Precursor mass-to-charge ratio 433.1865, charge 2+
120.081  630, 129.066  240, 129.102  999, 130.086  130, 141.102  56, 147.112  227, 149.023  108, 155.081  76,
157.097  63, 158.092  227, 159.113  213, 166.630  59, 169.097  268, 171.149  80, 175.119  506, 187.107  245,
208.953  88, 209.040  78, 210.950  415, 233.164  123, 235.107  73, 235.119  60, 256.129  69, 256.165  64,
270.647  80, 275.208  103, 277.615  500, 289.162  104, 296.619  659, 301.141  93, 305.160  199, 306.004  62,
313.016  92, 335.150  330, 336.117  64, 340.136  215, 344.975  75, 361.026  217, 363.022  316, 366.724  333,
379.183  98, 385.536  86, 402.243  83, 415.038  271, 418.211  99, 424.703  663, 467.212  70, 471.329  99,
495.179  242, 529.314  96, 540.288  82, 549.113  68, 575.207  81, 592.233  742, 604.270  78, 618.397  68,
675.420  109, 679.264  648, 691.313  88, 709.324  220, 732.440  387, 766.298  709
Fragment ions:
175.12  y1+ +R
335.15  y2+ +C[Carbamidomethyl]
495.18  y3+ +C[Carbamidomethyl]
592.23  y4+ +P
296.62  y4++
679.26  y5+ +S
340.14  y5++
766.30  y6+ +S
187.11  b2+ +VS
158.09  y1-NH3+
575.21  y4-NH3+
169.10  b2-H2O+
256.13  b3-H2O+
159.11  a2+
Assignment: VSSPC[Carbamidomethyl]C[Carbamidomethyl]R (prob. 99%)
Mods: carbamidomethylation on C5 and carbamidomethylation on C6
Monoisotopic mass: 864.3582 Da
Precursor mass error: +0.3 ppm
Share of listed intensity explained: 38%
Cleavages seen: 6 of 6
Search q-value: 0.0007
Stretches of unproven order: none

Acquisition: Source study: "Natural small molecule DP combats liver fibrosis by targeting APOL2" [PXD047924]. Organism(s): Homo sapiens. Experimental condition: strain: LX-2; material: hepatic stellate cells (live-cell labeling); comparison: 20 µM DP-PT probe versus 20 µM DP-PT probe plus 100 µM DP. Cleavage enzyme: trypsin. Instrument: Q Exactive (fragmentation by HCD).